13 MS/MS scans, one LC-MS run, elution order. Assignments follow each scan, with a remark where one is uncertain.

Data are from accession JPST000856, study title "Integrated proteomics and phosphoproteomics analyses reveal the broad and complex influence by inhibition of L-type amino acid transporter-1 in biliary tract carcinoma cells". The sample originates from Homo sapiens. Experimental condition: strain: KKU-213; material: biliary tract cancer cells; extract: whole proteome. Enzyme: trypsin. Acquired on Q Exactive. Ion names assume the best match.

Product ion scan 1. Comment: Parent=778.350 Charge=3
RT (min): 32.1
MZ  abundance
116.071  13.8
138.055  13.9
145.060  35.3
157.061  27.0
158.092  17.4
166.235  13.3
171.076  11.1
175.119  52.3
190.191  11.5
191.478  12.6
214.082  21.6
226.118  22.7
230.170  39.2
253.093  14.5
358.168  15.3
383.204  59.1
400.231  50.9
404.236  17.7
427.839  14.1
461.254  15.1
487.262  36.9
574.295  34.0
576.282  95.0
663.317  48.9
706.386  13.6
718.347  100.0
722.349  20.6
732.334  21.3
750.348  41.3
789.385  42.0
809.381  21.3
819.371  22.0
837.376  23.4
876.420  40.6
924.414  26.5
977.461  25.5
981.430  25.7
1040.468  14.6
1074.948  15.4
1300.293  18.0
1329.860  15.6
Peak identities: y1 175.119, y4 400.231, y5 487.262, y6 574.295, y8 718.347, y9 789.385, y10 876.420, y11 977.461, b2 404.236, b3 461.254, b4 576.282, b5 663.317, b6 750.348, b7 837.376, b8 924.414, b9 981.430, y1-NH3 158.092, y4-NH3 383.204, b6-H2O 732.334, b7-H2O 819.371, a6 722.349, a7 809.381, int. SG 145.060, int. PGA 226.118, whole tag 230.170
Proposed peptides:
1. [TMT6plex]-SSGN[Deamidated]SSSSGSGSGSTSAGSSSPGAR - very strong
Taxon: Homo sapiens; Order not fixed by the main ion series: S1-S2, S10-S14, G18-S19, P22-A24

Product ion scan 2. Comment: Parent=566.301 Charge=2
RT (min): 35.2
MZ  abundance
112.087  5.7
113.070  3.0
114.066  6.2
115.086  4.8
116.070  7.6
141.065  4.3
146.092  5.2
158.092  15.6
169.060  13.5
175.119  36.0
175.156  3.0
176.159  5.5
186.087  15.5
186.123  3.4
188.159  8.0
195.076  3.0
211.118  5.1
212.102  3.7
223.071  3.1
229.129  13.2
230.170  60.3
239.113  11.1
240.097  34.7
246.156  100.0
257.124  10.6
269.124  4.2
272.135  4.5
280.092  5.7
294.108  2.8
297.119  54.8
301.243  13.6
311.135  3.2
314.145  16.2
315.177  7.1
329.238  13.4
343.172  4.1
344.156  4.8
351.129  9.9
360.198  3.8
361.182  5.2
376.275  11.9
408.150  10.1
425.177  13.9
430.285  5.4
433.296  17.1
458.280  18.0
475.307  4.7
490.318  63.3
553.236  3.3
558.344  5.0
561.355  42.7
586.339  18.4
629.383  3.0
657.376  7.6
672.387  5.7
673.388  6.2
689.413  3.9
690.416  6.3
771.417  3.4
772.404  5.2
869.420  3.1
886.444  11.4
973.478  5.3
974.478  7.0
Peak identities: y1 175.119, y2 246.156, y3 361.182, b1 329.238, b2 458.280, b3 586.339, b4 657.376, b5 771.417, b6 886.444, y1-NH3 158.092, y2-NH3 229.129, y3-H2O 343.172, y3-NH3 344.156, b6-NH3 869.420, a1 301.243, a2 430.285, a3 558.344, a4 629.383, int. QAN 314.145, immonium R-NH3 112.087, whole tag 230.170
Proposed peptides:
1. [TMT6plex]-VEQANN[Deamidated]AR - strong
2. [TMT6plex]-VEQAN[Deamidated]NAR - very weak
These differ only in where the modification sits.
Taxon: Homo sapiens; Order not fixed by the main ion series: none

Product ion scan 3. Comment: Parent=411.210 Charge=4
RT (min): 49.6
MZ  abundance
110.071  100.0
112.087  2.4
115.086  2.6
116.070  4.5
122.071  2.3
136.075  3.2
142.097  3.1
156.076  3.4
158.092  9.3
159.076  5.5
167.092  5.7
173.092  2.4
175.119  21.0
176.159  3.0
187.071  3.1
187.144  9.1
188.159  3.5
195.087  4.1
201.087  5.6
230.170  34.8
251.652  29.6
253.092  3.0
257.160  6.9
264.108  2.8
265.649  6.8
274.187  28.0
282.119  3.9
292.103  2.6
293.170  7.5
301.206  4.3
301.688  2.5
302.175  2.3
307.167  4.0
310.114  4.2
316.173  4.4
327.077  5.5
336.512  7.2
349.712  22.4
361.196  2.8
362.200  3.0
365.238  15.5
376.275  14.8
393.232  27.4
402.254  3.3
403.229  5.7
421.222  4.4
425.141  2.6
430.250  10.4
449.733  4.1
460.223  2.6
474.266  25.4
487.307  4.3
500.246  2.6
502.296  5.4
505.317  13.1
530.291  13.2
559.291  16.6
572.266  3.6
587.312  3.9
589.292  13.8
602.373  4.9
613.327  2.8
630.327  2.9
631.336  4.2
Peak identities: y1 175.119, y2 274.187, y3 403.229, y4 474.266, y5 589.292, b1 393.232, b2 530.291, b2 2+ 265.649, b3 631.336, b3 2+ 316.173, y1-NH3 158.092, y2-NH3 257.160, y5-NH3 572.266, b3-H2O 613.327, b3-H2O 2+ 307.167, b5-H2O 2+ 421.222, b6-H2O 2+ 449.733, a1 365.238, a2 502.296, int. N[Deamidated]A-CO 159.076, int. GH-CO 167.092, int. AE-CO 173.092, int. N[Deamidated]A 187.071, int. GH 195.087, int. AE 201.087, int. HN[Deamidated] 253.092, int. N[Deamidated]GH 310.114, int. N[Deamidated]GHN[Deamidated] 425.141, immonium H 110.071, immonium R-NH3 112.087, immonium Y 136.075, whole tag 230.170
Proposed peptides:
1. [TMT6plex]-YHTIN[Deamidated]GHN[Deamidated]AEVR - strong
Taxon: Homo sapiens; Order not fixed by the main ion series: I4-H7

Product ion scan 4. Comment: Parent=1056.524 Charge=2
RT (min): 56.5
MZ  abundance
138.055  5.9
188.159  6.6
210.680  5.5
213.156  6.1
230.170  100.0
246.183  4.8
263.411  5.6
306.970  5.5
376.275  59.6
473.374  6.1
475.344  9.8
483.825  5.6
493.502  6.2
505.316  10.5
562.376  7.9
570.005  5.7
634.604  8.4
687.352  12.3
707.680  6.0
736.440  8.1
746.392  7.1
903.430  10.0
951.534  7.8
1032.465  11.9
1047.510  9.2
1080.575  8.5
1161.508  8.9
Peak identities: y1 376.275, y2 475.344, y3 562.376, y5 736.440, y7 951.534, y8 1080.575, b3 687.352, b5 903.430, b6 1032.465, b7 1161.508, prec-H2O 2+ 1047.510, whole tag 230.170
Proposed peptides:
1. [TMT6plex]-NDK[Succinyl]SEEEQSSSSVK[TMT6plex] - strong
Taxon: Homo sapiens; Order not fixed by the main ion series: N1-K3, S4-E5, Q8-S9

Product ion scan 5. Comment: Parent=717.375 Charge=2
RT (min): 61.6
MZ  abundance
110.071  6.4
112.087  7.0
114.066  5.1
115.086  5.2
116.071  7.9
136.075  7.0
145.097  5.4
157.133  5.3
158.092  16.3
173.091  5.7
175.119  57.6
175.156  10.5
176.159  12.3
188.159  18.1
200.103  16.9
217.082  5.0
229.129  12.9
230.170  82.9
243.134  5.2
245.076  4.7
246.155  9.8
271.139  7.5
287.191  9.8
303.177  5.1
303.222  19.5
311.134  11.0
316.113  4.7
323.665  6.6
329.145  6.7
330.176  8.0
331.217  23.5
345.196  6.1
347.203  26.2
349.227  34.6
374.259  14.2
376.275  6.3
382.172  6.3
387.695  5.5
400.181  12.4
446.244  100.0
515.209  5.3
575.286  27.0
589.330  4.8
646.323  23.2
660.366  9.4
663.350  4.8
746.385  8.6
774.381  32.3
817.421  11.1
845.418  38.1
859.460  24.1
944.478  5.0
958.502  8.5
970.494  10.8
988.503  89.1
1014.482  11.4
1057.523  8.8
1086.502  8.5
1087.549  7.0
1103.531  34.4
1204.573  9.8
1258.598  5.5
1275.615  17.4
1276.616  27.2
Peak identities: y1 175.119, y2 246.155, y3 347.203, y5 589.330, y6 660.366, y8 859.460, y9 988.503, y10 1103.531, b1 331.217, b2 446.244, b3 575.286, b4 646.323, b5 774.381, b6 845.418, b7 958.502, b8 1087.549, y1-NH3 158.092, y2-NH3 229.129, y3-NH3 330.176, y9-H2O 970.494, y10-NH3 1086.502, a1 303.222, a5 746.385, a6 817.421, int. TA-CO 145.097, int. TA 173.091, int. AQ 200.103, int. N[Deamidated]E-CO 217.082, int. IE 243.134, int. N[Deamidated]E 245.076, int. AQA 271.139, int. EAQ-H2O 311.134, int. N[Deamidated]EA 316.113, int. EAQ 329.145, int. EAQA 400.181, immonium R-NH3 112.087, whole tag 230.170
Proposed peptides:
1. [TMT6plex]-TN[Deamidated]EAQAIETAR - very strong
Order not fixed by the main ion series: none

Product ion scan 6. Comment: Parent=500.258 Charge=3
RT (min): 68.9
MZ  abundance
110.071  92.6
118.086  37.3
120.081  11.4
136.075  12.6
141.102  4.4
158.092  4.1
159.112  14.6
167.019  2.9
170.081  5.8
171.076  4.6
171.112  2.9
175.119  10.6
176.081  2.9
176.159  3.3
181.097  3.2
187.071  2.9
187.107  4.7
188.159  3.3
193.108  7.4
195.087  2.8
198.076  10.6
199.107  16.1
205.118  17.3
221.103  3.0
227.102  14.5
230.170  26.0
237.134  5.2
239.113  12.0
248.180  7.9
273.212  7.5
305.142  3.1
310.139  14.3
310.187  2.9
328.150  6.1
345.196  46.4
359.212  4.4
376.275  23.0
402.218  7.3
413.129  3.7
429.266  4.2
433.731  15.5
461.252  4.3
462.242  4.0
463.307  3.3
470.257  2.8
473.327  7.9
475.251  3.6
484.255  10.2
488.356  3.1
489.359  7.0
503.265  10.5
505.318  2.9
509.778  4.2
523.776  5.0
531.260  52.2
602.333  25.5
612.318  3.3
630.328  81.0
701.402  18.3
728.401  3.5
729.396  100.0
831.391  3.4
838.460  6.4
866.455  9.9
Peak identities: y1 118.086, y2 205.118, b1 345.196, b2 402.218, b3 531.260, b4 630.328, b5 729.396, b6 866.455, b6 2+ 433.731, b7 2+ 484.255, y2-H2O 187.107, b4-H2O 612.318, b7-H2O 2+ 475.251, b8-H2O 2+ 523.776, a3 503.265, a4 602.333, a5 701.402, a6 838.460, int. TP-CO 171.112, int. TP-H2O 181.097, int. GE 187.071, int. TP 199.107, int. HT-H2O 221.103, int. PE 227.102, int. VH 237.134, int. HT 239.113, int. TPE-H2O 310.139, int. TPE 328.150, immonium H 110.071, whole tag 230.170
Proposed peptides:
1. [TMT6plex]-N[Deamidated]GEVVHTPETSV - very strong
Taxon: Homo sapiens; Order not fixed by the main ion series: P8-T10

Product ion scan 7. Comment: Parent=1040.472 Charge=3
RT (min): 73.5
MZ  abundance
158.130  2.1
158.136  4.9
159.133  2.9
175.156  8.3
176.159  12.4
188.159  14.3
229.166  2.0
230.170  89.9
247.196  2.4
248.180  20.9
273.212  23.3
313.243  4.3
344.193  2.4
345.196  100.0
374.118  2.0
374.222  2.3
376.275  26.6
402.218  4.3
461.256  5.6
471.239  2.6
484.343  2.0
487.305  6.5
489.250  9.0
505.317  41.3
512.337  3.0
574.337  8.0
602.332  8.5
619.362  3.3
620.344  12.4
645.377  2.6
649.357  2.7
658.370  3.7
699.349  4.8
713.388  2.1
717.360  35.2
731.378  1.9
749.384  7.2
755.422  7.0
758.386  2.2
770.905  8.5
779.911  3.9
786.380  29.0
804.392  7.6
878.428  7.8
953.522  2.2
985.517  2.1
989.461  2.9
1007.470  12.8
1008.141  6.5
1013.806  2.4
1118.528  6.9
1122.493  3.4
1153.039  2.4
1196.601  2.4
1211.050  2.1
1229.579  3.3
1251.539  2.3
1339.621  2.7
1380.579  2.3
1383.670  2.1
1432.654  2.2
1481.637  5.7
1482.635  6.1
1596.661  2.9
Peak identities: y1 376.275, y2 505.317, y3 620.344, y4 749.384, y5 878.428, y6 1007.470, y7 1122.493, y8 1251.539, y9 1380.579, y10 1481.637, y11 1596.661, y15 2+ 1118.528, b1 345.196, b2 402.218, y2-H2O 487.305, y3-H2O 602.332, y4-H2O 731.378, y6-H2O 989.461, y16-H2O 2+ 1153.039, y17-NH3 2+ 1211.050, b3-H3PO4 471.239, b5-H3PO4 699.349, b6-H3PO4 786.380, b9-H3PO4 2+ 649.357, b10-H3PO4 2+ 713.388, b11-H3PO4 2+ 770.905, a2 374.222, int. EED 374.118, int. PGK[TMT6plex] 512.337, int. GK[TMT6plex]QD 658.370, int. PGK[TMT6plex]QD 755.422, whole tag 230.170, y10 M+1 1482.635
Proposed peptides:
1. [TMT6plex]-N[Deamidated]GS[Phospho]LDSPGK[TMT6plex]QDTEEDEEEDEK[TMT6plex] - strong
Taxon: Homo sapiens; Order not fixed by the main ion series: S3-S6, P7-Q10

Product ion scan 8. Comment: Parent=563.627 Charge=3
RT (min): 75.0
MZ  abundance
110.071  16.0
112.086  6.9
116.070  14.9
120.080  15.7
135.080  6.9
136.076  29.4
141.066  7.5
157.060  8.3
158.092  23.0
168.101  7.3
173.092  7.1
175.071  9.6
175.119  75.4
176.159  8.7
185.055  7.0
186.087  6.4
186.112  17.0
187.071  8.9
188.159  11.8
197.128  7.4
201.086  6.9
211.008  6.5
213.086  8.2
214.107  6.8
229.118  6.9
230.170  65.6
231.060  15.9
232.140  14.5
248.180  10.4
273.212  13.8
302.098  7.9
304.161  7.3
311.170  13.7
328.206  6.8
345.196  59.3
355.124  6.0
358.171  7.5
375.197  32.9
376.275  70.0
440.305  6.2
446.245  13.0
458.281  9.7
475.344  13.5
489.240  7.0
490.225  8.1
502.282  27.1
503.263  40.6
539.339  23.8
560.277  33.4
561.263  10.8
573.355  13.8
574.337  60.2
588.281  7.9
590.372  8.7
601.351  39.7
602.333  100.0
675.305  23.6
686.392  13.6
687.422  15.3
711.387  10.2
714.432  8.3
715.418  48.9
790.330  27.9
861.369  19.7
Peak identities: y1 175.119, y2 304.161, y3 375.197, y4 489.240, y5 560.277, y6 675.305, y7 790.330, y8 861.369, b1 345.196, b2 446.245, b3 503.263, b4 602.333, b5 715.418, y1-NH3 158.092, y3-NH3 358.171, a4 574.337, a5 687.422, int. AE-CO 173.092, int. AN 186.087, int. AN[Deamidated] 187.071, int. AE 201.086, int. N[Deamidated]D 231.060, int. AN[Deamidated]D 302.098, immonium R-NH3 112.086, whole tag 230.170
Proposed peptides:
1. [TMT6plex]-N[Deamidated]TGVILAN[Deamidated]DANAER - very strong
Taxon: Homo sapiens; Order not fixed by the main ion series: none

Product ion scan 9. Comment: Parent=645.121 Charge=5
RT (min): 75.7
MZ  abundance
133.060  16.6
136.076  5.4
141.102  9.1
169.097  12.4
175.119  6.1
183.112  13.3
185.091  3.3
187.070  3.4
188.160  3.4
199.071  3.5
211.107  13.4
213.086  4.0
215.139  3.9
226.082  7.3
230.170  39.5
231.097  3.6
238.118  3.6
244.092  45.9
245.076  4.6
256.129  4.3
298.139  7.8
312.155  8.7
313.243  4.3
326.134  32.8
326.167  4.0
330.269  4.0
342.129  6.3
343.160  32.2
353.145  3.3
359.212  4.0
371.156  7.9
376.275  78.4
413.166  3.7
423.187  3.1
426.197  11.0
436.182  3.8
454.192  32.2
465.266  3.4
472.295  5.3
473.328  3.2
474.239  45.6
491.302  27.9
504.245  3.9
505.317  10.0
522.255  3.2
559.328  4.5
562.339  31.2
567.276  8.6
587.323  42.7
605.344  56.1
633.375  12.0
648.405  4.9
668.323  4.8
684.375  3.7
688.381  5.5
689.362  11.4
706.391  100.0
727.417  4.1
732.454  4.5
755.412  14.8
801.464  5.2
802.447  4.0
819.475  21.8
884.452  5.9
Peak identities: y1 376.275, y2 505.317, y3 562.339, y4 633.375, b1 359.212, b2 474.239, b3 587.323, b4 684.375, b5 755.412, b6 884.452, a3 559.328, a5 727.417, int. SPA-H2O 238.118, int. SPA 256.129, int. PAE 298.139, int. DLP 326.167, int. SPAS 343.160, int. PASD 371.156, int. PAEN[Deamidated] 413.166, whole tag 230.170
Proposed peptides:
1. [TMT6plex]-EDLPAEN[Deamidated]GETK[TMT6plex]TEESPASDEAGEK[TMT6plex] - strong
Taxon: Homo sapiens; Order not fixed by the main ion series: N7-E20

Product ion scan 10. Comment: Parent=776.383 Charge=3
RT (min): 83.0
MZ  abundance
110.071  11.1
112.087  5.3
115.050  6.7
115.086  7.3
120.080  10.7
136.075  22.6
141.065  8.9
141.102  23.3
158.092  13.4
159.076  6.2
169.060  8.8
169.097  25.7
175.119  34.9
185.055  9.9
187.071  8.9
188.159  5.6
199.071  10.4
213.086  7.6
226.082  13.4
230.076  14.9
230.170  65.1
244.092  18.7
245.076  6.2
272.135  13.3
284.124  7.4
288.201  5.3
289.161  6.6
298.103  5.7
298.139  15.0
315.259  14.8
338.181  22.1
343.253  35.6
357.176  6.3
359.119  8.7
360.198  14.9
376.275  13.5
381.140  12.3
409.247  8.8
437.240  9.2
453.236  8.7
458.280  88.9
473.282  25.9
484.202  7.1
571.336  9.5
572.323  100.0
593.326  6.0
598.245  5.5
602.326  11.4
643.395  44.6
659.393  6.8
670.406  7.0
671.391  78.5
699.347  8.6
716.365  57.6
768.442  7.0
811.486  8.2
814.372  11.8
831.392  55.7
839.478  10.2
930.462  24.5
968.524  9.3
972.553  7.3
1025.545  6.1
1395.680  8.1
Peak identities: y1 175.119, y2 289.161, y3 360.198, y4 473.282, y5 602.326, y6 716.365, y7 831.392, y8 930.462, b1 343.253, b2 458.280, b3 572.323, b4 671.391, b5 768.442, b6 839.478, b7 968.524, b8 1025.545, y1-NH3 158.092, y2-NH3 272.135, y6-NH3 699.347, y7-NH3 814.372, a1 315.259, a4 643.395, a6 811.486, int. PA-CO 141.102, int. EG-CO 159.076, int. EG-H2O 169.060, int. PA 169.097, int. EG 187.071, int. EN-H2O 226.082, int. N[Deamidated]N 230.076, int. EN 244.092, int. PAE 298.139, int. NEL 357.176, int. N[Deamidated]NE 359.119, int. PAEGE 484.202, int. PAEGEN 598.245, immonium R-NH3 112.087, whole tag 230.170
Proposed peptides:
1. [TMT6plex]-IN[Deamidated]NVPAEGENEVN[Deamidated]NELANR - strong
Taxon: Homo sapiens; Order not fixed by the main ion series: E9-E11

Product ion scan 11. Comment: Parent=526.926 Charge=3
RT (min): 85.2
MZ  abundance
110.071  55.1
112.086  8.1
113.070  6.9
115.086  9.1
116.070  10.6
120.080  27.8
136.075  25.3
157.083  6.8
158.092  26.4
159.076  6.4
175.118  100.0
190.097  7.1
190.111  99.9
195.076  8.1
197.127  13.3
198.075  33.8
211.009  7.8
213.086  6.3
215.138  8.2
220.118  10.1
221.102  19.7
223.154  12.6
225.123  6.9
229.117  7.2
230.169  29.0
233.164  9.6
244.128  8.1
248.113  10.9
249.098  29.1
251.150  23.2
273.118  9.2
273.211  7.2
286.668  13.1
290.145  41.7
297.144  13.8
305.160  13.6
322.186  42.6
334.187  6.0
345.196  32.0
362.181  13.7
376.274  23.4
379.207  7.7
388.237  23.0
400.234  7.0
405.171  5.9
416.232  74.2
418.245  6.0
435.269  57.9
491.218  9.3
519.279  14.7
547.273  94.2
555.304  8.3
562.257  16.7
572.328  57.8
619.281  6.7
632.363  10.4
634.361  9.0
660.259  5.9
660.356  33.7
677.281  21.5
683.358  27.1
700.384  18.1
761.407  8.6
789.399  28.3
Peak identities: y1 175.118, y2 290.145, y4 491.218, y5 562.257, y6 677.281, b1 345.196, b2 416.232, b3 547.273, b4 660.356, b5 789.399, y1-NH3 158.092, y2-NH3 273.118, y6-NH3 660.259, a2 388.237, a3 519.279, a4 632.363, a5 761.407, immonium R-NH3 112.086, whole tag 230.169
Proposed peptides:
1. [TMT6plex]-DAMLELN[Deamidated]ASNDR - moderate
2. [TMT6plex]-DAMLELNASN[Deamidated]DR - very weak
These differ only in where the modification sits.
Taxon: Homo sapiens

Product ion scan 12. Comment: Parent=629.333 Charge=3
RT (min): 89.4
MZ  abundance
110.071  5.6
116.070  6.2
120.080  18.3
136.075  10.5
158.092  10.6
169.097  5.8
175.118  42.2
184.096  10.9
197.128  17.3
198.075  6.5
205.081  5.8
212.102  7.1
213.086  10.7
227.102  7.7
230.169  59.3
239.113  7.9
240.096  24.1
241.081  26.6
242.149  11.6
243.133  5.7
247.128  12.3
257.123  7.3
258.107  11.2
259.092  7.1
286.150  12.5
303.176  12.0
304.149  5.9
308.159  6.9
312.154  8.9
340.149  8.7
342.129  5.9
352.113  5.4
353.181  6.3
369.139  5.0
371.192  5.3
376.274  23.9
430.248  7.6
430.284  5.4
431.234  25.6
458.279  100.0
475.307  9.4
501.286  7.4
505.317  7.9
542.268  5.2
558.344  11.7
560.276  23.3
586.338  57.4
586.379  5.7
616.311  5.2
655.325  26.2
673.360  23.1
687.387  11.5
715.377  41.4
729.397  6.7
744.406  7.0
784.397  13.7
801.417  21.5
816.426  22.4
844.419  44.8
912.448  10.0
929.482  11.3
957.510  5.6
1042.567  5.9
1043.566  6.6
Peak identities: y1 175.118, y2 303.176, y3 431.234, y4 560.276, y5 673.360, y6 801.417, y7 929.482, y8 1042.567, b1 458.279, b2 586.338, b3 715.377, b4 844.419, b5 957.510, y1-NH3 158.092, y2-NH3 286.150, y4-H2O 542.268, y6-NH3 784.397, y7-NH3 912.448, a1 430.284, a2 558.344, a3 687.387, a4 816.426, int. QE-H2O 240.096, int. EE-H2O 241.081, int. LQ 242.149, int. EL 243.133, int. QQ 257.123, int. QE 258.107, int. EE 259.092, int. ELQ-H2O 353.181, int. ELQ 371.192, whole tag 230.169, y8 M+1 1043.566
Proposed peptides:
1. [TMT6plex]-K[Succinyl]QEELQQLEQQR - strong
Taxon: Homo sapiens; Order not fixed by the main ion series: none

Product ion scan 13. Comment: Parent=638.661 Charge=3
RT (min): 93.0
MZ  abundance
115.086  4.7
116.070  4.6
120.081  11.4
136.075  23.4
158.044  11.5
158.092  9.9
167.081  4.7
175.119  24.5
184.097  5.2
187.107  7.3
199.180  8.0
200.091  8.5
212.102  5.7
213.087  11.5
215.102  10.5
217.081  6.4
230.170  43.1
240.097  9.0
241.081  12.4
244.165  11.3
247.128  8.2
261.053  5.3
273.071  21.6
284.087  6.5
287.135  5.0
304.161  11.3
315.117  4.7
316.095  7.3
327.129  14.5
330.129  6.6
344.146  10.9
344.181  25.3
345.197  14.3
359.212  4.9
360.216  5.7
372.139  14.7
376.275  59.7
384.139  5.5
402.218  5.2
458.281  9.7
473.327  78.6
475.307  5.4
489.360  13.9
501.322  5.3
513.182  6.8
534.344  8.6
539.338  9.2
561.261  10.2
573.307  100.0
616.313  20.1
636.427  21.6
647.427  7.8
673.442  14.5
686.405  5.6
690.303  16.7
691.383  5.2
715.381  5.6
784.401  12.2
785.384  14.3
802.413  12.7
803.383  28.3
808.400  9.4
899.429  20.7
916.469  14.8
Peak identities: y1 175.119, y2 304.161, y4 561.261, y5 690.303, y6 803.383, y7 916.469, b1 345.197, b2 458.281, b3 573.307, b5 785.384, b6 899.429, y1-NH3 158.092, y2-NH3 287.135, int. PN[Deamidated]N 327.129, whole tag 230.170
Proposed peptides:
1. [TMT6plex]-DLDPN[Deamidated]NVIIEQEER - weak
2. [TMT6plex]-DLDPNN[Deamidated]VIIEQEER - weak
These differ only in where the modification sits.
Taxon: Homo sapiens